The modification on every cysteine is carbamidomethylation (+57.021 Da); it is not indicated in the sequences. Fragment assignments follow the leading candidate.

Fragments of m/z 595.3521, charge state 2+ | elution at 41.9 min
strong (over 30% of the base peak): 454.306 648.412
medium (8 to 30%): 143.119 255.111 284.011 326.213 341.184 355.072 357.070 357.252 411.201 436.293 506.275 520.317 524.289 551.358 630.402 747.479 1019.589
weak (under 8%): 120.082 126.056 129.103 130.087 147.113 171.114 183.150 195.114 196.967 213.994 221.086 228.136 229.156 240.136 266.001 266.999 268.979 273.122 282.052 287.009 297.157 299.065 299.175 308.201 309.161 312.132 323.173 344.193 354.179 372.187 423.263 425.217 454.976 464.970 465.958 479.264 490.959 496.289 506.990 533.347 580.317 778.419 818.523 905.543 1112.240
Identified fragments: y1 +K (147.113) | y3 +PI (357.252) | y4 +P (454.306) | y5 +P (551.358) | y6 +P (648.412) | y7 +V (747.479) | y8 +A (818.523) | y9 +S (905.543) | y11 +GG (1019.589) | b2 +GI (171.114) | b3 +G (228.136) | b5 +GS (372.187) | y1-H2O (129.103) | y1-NH3 (130.087) | y4-H2O (436.293) | b5-H2O (354.179) | b6-H2O (425.217) | b7-H2O (524.289) | a2 (143.119) | a5 (344.193) | internal-PP (195.114) | internal-GGSA (273.122) | internal-PPI (308.201)
Top hit: GIGGSAVPPPPIK
Est. probability: 99%
Modified residues: none | Formula: C55H92N14O15 | Calculated mass: 1188.6867 Da | Neutral mass: 1188.690 Da

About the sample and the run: Sample source (organism): Homo sapiens. Fragmentation by HCD.